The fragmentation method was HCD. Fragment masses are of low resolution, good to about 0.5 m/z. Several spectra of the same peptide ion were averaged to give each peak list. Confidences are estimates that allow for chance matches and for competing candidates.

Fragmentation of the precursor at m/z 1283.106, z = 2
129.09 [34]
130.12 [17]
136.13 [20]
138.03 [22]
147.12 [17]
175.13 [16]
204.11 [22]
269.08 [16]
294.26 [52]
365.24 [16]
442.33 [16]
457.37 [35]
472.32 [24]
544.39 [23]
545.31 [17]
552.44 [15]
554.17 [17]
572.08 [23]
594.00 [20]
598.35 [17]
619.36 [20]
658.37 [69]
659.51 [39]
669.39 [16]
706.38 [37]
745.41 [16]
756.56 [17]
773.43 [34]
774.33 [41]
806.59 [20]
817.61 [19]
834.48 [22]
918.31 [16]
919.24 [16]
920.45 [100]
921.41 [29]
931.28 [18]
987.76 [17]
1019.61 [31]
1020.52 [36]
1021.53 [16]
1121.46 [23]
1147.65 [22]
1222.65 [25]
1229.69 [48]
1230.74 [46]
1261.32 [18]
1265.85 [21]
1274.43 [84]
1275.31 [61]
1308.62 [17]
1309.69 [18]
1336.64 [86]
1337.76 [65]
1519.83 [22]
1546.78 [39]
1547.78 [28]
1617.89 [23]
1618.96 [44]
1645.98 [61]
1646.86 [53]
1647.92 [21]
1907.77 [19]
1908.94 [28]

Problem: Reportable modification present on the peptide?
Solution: No modifications to list.

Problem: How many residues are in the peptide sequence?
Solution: It contains 22 residues.

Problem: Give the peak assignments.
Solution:
129.09 → y1-H2O+
136.13 → immonium Y
147.12 → y1+
269.08 → b2-NH3+
294.26 → y2+
457.37 → y3+
544.39 → y4+
658.37 → y5+
659.51 → y5+ iso1
706.38 → b6+
745.41 → b7-H2O+
773.43 → y6+
834.48 → b8+
920.45 → y7+
921.41 → y7+ iso1
1019.61 → y8+
1020.52 → b9+
1021.53 → b9+ iso1
1121.46 → b10+
1222.65 → b11+
1229.69 → y10+
1230.74 → y10+ iso1
1274.43 → p-H2O++
1308.62 → a12+
1336.64 → b12+
1337.76 → b12+ iso1
1546.78 → b14+
1547.78 → b14+ iso1
1617.89 → a15+
1645.98 → b15+
1646.86 → b15+ iso1

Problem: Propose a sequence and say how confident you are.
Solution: ERSGFEGAWTTNPLVFDNSYFK
Conf.: high
Could also be: nothing close

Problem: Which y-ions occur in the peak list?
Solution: y1, y2, y3, y4, y5, y6, y7, y8 and y10.